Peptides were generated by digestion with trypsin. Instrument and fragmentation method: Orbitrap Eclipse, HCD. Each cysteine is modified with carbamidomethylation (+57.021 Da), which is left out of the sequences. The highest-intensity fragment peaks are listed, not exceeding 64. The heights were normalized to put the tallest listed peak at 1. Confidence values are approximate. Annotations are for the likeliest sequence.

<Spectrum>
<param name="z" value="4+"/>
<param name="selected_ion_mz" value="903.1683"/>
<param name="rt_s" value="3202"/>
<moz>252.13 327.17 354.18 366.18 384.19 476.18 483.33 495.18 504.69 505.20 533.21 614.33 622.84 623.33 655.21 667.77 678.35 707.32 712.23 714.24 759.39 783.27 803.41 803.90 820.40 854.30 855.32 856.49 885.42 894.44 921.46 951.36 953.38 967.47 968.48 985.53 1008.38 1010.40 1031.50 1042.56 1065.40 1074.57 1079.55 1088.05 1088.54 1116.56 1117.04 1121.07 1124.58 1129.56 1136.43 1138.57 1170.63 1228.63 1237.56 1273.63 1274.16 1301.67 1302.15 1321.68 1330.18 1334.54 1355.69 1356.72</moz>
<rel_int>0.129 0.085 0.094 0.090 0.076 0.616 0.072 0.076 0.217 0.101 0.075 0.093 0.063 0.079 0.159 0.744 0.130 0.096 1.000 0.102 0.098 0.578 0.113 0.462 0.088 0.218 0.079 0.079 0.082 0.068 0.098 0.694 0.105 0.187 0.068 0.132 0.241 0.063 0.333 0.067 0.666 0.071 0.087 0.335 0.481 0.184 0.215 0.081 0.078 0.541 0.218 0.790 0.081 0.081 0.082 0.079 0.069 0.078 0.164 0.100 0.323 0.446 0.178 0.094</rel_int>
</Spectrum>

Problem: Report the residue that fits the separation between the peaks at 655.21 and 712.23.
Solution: The gap equals 57.02 and corresponds to glycine (G), which has a residue mass of 57.02.

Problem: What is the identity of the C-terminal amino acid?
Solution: Arginine, symbol R.

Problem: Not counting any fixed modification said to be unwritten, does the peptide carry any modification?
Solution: Modifications to report: none.

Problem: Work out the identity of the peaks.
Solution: {"495.18": "y3", "655.21": "y4", "712.23": "y5", "783.27": "y6", "854.30": "y7", "951.36": "y8", "476.18": "y8(2+)", "1008.38": "y9", "504.69": "y9(2+)", "1065.40": "y10", "533.21": "y10(2+)", "1136.43": "y11", "1334.54": "y13", "667.77": "y13(2+)", "483.33": "b4", "856.49": "b8", "985.53": "b9", "1042.56": "b10", "1170.63": "b11", "614.33": "b12(2+)", "1355.69": "b13", "678.35": "b13(2+)", "967.47": "b19(2+)", "1031.50": "b20(2+)", "1088.05": "b21(2+)", "1138.57": "b22(2+)", "759.39": "b22(3+)", "1301.67": "b26(2+)", "894.44": "b18-NH3(2+)", "1079.55": "b21-NH3(2+)", "1129.56": "b22-H2O(2+)", "1228.63": "b24-H2O(2+)", "327.17": "PTAG internal", "354.18": "GQPA internal", "384.19": "QPAS internal"}

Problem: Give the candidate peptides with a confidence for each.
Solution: KLQLGTSQEGQGQPASHGEQLTPTAGGPAAGCCCR, very strong

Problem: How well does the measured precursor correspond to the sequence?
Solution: Error in ppm: -2.1 (calculated m/z 903.1702).

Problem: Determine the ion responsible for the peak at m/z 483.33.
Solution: You are looking at b4 at m/z 483.33, which corresponds to the first 4 residues (KLQL), charge 1+.

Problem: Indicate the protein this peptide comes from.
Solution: calcium/calmodulin-dependent protein kinase (Camk1, G3GX92), residues 318 to 352.